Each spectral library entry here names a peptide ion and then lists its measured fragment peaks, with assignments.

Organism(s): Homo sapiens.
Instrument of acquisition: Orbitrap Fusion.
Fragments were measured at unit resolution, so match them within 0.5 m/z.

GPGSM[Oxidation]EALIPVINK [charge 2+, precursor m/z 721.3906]
    126.99 / 110 a2+
    129.11 / 153 y1-H2O+
    147.13 / 78 y1+
    155.03 / 68 b2+
    169.11 / 46
    185.13 / 48
    197.16 / 98
    212.10 / 56 b3+
    219.17 / 86
    226.16 / 86
    244.12 / 71 y2-NH3+
    247.13 / 80
    261.12 / 369 y2+
    271.18 / 45 a4+
    310.23 / 87
    364.20 / 72
    374.22 / 164 y3+
    382.22 / 58
    424.20 / 67
    425.24 / 48
    499.44 / 76
    557.19 / 69 b6-H2O+
    570.33 / 1000 y5+
    571.25 / 121 y5+ isotope
    683.46 / 133 y6+
    692.92 / 58 y13++
    695.33 / 57
    730.40 / 78
    731.34 / 82 a8+
    741.40 / 68 b8-H2O+
    759.35 / 139 b8+
    796.48 / 86 y7+
    801.55 / 60
    815.35 / 49
    854.27 / 54 b9-H2O+
    867.56 / 128 y8+
    872.40 / 253 b9+
    888.46 / 95
    996.66 / 89 y9+
    1068.56 / 69 b11+
Reliability: 99%

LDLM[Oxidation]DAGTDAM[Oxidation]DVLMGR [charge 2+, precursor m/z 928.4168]
    169.14 / 393
    175.17 / 277 y1+
    197.12 / 276
    201.16 / 378 a2+
    215.15 / 260 y2-NH3+
    227.14 / 268
    228.21 / 425
    229.15 / 728 b2+
    232.18 / 467 y2+
    284.20 / 272
    312.22 / 265
    327.19 / 332
    342.23 / 904 b3+
    376.18 / 379
    476.30 / 416 y4+
    492.33 / 262
    530.30 / 296
    573.39 / 460
    684.00 / 346
    700.40 / 370
    781.50 / 274
    844.42 / 334
    894.49 / 707
    895.45 / 537
    1023.55 / 422 y9+
    1069.61 / 297
    1085.65 / 278
    1099.77 / 350
    1117.61 / 816
    1124.48 / 274 y10+
    1133.51 / 509
    1181.59 / 1000 y11+
    1197.64 / 389
    1252.54 / 474 y12+
    1268.70 / 324
    1303.63 / 348
    1319.58 / 345
    1367.63 / 463 y13+
    1411.75 / 381
    1412.72 / 283
Reliability: 85%
Other candidates: LDLM[Oxidation]DAGTDAMDVLM[Oxidation]GR (15%)

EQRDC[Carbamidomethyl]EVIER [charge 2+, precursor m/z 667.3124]
    127.03 / 90
    149.08 / 99
    155.02 / 101
    175.12 / 651 y1+
    221.06 / 198
    225.12 / 193
    226.12 / 132
    240.14 / 108 b2-H2O+
    244.09 / 78
    285.07 / 160
    299.13 / 109
    341.00 / 376
    355.04 / 295
    358.95 / 981
    400.08 / 76 y3-NH3+
    414.27 / 220 b3+
    429.09 / 309
    432.21 / 431
    511.36 / 230 b4-H2O+
    516.33 / 200 y4+
    529.27 / 635 b4+
    530.14 / 159 b4+ isotope
    602.83 / 833 y9++
    645.43 / 100 y5+
    649.73 / 80
    657.66 / 184
    658.43 / 1000 prec-H2O++
    659.13 / 143
    752.41 / 159
    805.37 / 871 y6+
    806.37 / 144 y6+ isotope
    809.43 / 290
    818.31 / 138 b6+
    874.47 / 196
    902.44 / 142 y7-H2O+
    917.32 / 121 b7+
    920.40 / 299 y7+
    1030.47 / 114 b8+
    1159.51 / 246 b9+
    1178.60 / 90
Reliability: 99%